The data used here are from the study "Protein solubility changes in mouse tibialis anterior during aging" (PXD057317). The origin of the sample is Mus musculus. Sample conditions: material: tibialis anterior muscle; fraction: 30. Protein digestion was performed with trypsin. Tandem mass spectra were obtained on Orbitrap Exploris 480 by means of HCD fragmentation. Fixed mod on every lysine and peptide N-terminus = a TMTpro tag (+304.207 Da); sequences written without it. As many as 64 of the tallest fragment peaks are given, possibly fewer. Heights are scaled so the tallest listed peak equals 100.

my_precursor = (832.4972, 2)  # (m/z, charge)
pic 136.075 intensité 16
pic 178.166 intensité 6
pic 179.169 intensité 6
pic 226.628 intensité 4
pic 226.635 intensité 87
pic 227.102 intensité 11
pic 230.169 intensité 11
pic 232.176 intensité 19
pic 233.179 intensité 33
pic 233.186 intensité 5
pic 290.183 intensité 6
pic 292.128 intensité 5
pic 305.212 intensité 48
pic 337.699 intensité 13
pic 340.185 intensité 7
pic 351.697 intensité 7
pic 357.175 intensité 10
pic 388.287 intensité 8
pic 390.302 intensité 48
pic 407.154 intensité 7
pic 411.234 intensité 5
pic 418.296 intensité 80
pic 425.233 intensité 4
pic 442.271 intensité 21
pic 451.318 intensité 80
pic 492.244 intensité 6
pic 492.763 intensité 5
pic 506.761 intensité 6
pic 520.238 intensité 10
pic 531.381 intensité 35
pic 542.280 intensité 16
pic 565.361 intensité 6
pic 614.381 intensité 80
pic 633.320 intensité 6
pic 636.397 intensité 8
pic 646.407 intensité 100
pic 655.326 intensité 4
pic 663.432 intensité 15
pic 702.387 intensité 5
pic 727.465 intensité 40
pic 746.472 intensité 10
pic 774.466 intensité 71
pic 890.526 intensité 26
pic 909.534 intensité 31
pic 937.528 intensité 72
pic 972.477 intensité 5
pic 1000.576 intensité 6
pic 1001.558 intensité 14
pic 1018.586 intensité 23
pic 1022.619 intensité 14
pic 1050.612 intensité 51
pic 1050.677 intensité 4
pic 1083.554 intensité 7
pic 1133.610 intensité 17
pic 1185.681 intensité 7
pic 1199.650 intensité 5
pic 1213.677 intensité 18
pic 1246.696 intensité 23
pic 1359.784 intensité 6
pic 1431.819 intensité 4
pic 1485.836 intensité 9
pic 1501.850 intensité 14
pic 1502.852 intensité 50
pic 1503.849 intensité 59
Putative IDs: {"ILDQYLYK": "99%"}
Theoretical neutral mass: 1662.9842 Da; From protein: Nebulin (Neb, A0A571BF58); Taxon: Mus musculus; Order taken from the database: none
Peak labels: [(136.075, "imm Y"), (292.128, "internal QY"), (305.212, "whole tag"), (357.175, "internal LDQ"), (390.302, "a1"), (407.154, "internal DQY"), (418.296, "b1"), (451.318, "y1"), (520.238, "internal LDQY"), (531.381, "b2"), (614.381, "y2"), (646.407, "b3"), (727.465, "y3"), (746.472, "a4"), (774.466, "b4"), (890.526, "y4"), (909.534, "a5"), (937.528, "b5"), (1001.558, "y5-NH3"), (1018.586, "y5"), (1022.619, "a6"), (1050.612, "b6"), (1133.610, "y6"), (1185.681, "a7"), (1213.677, "b7"), (1246.696, "y7")]